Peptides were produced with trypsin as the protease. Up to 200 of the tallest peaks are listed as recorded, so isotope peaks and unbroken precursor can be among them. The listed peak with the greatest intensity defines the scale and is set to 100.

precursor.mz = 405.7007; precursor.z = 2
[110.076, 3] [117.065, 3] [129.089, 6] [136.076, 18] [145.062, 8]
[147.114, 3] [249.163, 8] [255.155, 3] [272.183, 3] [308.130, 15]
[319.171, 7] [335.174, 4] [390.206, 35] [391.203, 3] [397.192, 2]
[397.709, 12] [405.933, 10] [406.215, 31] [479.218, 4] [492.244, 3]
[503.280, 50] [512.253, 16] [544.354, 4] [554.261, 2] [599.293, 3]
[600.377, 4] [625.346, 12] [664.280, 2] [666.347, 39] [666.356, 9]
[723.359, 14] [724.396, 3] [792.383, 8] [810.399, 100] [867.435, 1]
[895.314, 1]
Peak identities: y1 +K (147.114) | y3 +GD (319.171) | y4 +A (390.206) | y5 +L (503.280) | y6 +Y (666.347) | y7 +G (723.359) | b2 +SG (145.062) | b3 +Y (308.130) | b5 +LA (492.244) | b7 +GD (664.280) | a2 (117.065) | precursor-17^2+ (397.192) | precursor (810.399) | Imm-Y (136.076) | y4 isotope (391.203)
Shortlist:
1. SGYLAGDK (99%)
Precursor error: -6.3 ppm; Cleavages seen: 6 of 7; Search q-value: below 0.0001; Observed mass: 809.387 Da; Order taken from the database: G6-D7